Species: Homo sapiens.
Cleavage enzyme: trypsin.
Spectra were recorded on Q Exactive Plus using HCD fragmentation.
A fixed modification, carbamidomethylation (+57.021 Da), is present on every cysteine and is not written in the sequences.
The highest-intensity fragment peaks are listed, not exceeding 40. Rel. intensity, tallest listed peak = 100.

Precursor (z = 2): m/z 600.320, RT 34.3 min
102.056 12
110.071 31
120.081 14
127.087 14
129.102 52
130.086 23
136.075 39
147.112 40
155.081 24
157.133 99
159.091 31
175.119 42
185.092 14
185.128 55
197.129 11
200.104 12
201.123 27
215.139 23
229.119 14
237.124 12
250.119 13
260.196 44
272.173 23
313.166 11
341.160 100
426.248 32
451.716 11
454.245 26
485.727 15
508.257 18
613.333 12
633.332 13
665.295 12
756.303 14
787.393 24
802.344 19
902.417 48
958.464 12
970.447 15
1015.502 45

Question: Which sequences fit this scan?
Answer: ALLDSSHSELK 0.99

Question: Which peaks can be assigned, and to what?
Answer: Imm-E (102.056); Imm-H (110.071); y1-18 (129.102); y1-17 (130.086); y1 (147.112); a2 (157.133); b2 (185.128); int(LD-28) (201.123); int(LD) (229.119); y2 (260.196); y8(2+) (451.716); y9(2+) (508.257); y5 (613.333); y7 (787.393); y8 (902.417); y9 (1015.502)

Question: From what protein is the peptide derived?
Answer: Protein PML (PML, P29590), residues 216 to 226.

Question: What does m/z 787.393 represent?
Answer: The ion y7 gives the peak at m/z 787.393; it corresponds to the last 7 residues (SSHSELK), charge 1+.

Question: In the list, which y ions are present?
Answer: y1, y2, y5, y7, y8 and y9.

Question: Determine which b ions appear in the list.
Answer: b2.